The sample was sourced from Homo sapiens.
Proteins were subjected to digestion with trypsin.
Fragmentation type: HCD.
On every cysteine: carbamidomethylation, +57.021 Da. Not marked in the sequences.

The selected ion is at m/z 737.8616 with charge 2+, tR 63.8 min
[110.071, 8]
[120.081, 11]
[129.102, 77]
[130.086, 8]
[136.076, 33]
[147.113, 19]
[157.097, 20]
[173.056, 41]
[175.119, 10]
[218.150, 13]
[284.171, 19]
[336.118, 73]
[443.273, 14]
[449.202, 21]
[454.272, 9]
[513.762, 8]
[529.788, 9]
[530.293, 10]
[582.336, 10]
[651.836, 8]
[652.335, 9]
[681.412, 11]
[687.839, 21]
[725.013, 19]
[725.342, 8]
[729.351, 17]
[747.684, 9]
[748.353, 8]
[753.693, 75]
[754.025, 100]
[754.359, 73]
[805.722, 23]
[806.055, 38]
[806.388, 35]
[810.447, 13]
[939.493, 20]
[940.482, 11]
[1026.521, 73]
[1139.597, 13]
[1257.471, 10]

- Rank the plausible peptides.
  [Carbamyl]-EYLSEEVQAVHK
Estimated probability: 99%
Lower-ranked matches: n/a

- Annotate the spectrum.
  110.071 -> H immonium | 129.102 -> y1-H2O | 130.086 -> y1-NH3 | 136.076 -> Y immonium | 147.113 -> y1 | 173.056 -> b1 | 284.171 -> y2 | 336.118 -> b2 | 449.202 -> b3 | 454.272 -> y4 | 513.762 -> y9^2+ | 582.336 -> y5 | 651.836 -> y11^2+ | 652.335 -> y11^2+ isotope | 681.412 -> y6 | 729.351 -> precursor-NH3^2+ | 810.447 -> y7 | 939.493 -> y8 | 1026.521 -> y9 | 1139.597 -> y10

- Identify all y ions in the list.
  y1, y2, y4, y5, y6, y7, y8, y9, y10 and y11.

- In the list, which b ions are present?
  b1, b2 and b3.